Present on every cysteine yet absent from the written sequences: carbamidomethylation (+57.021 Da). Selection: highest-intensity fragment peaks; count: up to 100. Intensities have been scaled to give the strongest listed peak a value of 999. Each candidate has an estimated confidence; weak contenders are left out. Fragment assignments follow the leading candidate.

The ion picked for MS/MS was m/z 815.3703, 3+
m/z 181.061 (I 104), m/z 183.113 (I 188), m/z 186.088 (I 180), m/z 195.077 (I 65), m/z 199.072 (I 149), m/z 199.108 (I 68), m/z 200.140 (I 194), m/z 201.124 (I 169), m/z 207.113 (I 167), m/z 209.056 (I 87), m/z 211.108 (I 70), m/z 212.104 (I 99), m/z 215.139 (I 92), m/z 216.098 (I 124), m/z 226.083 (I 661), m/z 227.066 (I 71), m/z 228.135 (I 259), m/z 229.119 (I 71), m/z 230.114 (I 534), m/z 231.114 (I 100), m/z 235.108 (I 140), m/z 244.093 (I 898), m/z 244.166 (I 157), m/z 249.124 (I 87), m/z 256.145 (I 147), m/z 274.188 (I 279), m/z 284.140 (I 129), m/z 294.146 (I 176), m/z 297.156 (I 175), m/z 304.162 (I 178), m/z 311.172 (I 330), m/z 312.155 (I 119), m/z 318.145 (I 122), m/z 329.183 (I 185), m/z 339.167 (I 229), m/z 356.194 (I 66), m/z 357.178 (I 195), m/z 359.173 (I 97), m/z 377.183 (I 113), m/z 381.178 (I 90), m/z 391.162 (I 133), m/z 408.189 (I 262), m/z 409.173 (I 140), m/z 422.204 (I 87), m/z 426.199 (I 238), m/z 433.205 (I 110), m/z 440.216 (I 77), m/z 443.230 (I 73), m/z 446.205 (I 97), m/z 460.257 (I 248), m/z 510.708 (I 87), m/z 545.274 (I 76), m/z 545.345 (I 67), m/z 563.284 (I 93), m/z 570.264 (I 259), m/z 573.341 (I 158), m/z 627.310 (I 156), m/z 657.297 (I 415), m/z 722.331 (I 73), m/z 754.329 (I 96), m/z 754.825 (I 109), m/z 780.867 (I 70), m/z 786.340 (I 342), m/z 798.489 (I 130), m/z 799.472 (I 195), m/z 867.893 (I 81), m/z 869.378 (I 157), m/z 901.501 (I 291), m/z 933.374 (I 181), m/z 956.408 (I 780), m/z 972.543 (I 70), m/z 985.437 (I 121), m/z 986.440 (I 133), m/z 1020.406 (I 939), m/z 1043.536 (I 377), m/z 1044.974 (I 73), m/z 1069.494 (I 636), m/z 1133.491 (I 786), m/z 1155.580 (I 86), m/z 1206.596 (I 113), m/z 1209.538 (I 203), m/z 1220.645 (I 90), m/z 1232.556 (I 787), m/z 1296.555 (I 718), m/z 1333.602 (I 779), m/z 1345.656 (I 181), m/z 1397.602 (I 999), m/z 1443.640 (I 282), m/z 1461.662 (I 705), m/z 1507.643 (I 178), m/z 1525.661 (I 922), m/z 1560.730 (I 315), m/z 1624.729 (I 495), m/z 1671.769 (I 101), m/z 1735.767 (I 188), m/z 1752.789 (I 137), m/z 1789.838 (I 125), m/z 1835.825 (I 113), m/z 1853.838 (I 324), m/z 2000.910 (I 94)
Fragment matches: 183.113: int(LS-H2O), 200.140: int(NL-CO), 201.124: int(LS), 207.113: int(SF-CO), 212.104: int(TQ-H2O), 216.098: a2+, 226.083: b2-H2O+, 227.066: b2-NH3+, 228.135: int(NL), 230.114: int(TQ), 231.114: int(FT-H2O), 235.108: int(SF), 244.093: b2+, 249.124: int(FT), 304.162: y2+, 329.183: a3+, 339.167: b3-H2O+, 356.194: int(QVQ), 357.178: b3+, 359.173: int(FTQ-H2O), 377.183: int(FTQ), 426.199: b4-H2O+, 433.205: y3+, 510.708: y8++, 570.264: y4+, 657.297: y5+, 754.329: y12-H2O++, 754.825: y12-NH3++, 786.340: y6+, 867.893: y14-H2O++, 869.378: y7-CH4SO+, 933.374: y7+, 956.408: y8-CH4SO+, 1020.406: y8+, 1069.494: y9-CH4SO+, 1133.491: y9+, 1232.556: y10-CH4SO+, 1296.555: y10+, 1333.602: y11-CH4SO+, 1397.602: y11+, 1461.662: y12-CH4SO+, 1507.643: y12-H2O+, 1525.661: y12+, 1560.730: y13-CH4SO+, 1624.729: y13+, 1735.767: y14-NH3+, 1752.789: y14+, 1789.838: y15-CH4SO+, 1835.825: y15-H2O+, 1853.838: y15+, 2000.910: y16+
Peptide: ENLSFTQVQTYLSM[Oxidation]ESHEER
P(correct): 99%
PTMs: oxidation on M14; Formula: C103H158N28O39S; Calculated mass: 2443.0962 Da; Precursor error: -2.9 ppm; Bond coverage: 17 of 19; Protein: Coatomer subunit delta (RET2, P43621); Position in protein: 125-144; Order not fixed by the main ion series: E1-N2, E19-R20

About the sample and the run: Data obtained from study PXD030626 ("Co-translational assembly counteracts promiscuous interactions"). The sample was taken from Saccharomyces cerevisiae. Sample conditions: material: affinity pull-down eluate. The proteins were cleaved with trypsin. The instrument used was Orbitrap Fusion Lumos. Where isotope peaks gave a fragment's charge, it was converted to its singly charged m/z.